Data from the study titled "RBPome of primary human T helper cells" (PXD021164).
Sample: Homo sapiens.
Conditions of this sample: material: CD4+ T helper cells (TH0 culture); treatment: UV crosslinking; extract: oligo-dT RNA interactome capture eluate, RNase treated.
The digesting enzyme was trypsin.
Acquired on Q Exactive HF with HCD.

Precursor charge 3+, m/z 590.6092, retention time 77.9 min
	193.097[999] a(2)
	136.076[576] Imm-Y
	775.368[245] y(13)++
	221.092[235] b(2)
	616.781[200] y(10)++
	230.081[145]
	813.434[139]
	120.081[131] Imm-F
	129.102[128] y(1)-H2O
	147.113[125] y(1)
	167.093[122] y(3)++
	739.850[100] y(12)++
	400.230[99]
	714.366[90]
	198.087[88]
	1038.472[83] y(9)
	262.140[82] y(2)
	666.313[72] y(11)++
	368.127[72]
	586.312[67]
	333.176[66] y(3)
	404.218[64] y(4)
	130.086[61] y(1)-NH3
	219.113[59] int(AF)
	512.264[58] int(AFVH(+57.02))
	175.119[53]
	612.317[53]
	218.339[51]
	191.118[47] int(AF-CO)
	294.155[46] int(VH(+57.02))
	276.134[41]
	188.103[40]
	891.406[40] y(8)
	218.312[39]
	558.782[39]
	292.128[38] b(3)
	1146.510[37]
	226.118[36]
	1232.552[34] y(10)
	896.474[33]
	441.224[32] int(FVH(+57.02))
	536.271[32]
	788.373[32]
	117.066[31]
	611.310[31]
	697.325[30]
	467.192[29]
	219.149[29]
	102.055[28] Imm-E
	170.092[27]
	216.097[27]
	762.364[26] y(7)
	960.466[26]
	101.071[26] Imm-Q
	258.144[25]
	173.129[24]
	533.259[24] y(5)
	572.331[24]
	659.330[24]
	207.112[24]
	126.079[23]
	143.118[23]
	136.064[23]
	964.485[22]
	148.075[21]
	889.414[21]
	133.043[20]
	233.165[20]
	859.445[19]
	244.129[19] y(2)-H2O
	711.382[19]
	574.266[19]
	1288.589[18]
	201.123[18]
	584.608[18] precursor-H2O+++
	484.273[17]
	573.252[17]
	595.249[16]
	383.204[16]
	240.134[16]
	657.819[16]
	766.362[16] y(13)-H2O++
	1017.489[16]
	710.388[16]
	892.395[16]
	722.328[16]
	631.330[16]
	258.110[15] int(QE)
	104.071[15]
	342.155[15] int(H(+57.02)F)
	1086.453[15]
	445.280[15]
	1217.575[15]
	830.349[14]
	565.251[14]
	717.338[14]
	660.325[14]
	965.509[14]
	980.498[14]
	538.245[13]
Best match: GYAFVH(+57.02)FETQEAADK
Est. probability: 90%
PTMs: carbamidomethylation on H6
Elemental formula: C80H112N20O26
Calculated monoisotopic mass: 1768.8057 Da
Mass error: +0.1 ppm
Bonds covered: 12 of 14
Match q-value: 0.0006
Protein: Polyadenylate-binding protein 4 (PABPC4, Q13310)
Taxon: Homo sapiens